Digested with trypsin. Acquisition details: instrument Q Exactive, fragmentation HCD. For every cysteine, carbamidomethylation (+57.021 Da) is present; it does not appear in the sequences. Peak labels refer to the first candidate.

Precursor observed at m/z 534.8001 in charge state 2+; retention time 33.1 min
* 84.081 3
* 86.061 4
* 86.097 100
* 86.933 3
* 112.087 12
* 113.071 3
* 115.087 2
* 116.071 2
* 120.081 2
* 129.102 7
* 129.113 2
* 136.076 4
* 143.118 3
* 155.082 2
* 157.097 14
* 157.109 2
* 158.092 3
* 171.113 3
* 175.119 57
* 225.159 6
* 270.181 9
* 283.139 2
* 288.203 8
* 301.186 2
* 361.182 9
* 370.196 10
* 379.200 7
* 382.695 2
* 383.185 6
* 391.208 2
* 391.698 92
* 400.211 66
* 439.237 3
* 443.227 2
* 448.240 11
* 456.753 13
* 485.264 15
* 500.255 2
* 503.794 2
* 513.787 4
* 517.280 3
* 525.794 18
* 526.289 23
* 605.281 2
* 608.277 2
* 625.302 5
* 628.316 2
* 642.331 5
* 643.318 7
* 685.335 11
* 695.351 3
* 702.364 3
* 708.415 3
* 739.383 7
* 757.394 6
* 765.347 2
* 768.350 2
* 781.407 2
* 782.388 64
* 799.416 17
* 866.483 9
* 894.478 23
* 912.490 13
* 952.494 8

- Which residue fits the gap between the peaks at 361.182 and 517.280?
  The step is 156.098; arginine (R) has residue mass 156.101 and matches it.

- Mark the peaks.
  - imm L/I, 86.097
- imm R-NH3, 112.087
- a2, 129.102
- imm R, 129.113
- int GL-CO, 143.118
- int PG, 155.082
- b2, 157.097
- y1-H2O, 157.109
- y1-NH3, 158.092
- int GL, 171.113
- y1, 175.119
- b3, 270.181
- int PGQ, 283.139
- y3, 361.182
- y7-H2O 2+, 391.208
- y7-NH3 2+, 391.698
- y7 2+, 400.211
- int PGQR, 439.237
- y8-NH3 2+, 448.240
- y8 2+, 456.753
- y9 2+, 485.264
- y4-NH3, 500.255
- y4, 517.280
- parent-H2O 2+, 525.794
- parent-NH3 2+, 526.289
- int PGQRGE, 625.302
- y5-NH3, 628.316
- y6-NH3, 685.335
- y6, 702.364
- b7, 708.415
- y7-H2O, 781.407
- y7-NH3, 782.388
- y7, 799.416
- a9, 866.483
- b9, 894.478
- y9-NH3, 952.494

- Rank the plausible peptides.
  VGLPGQRGER
Certainty: 99%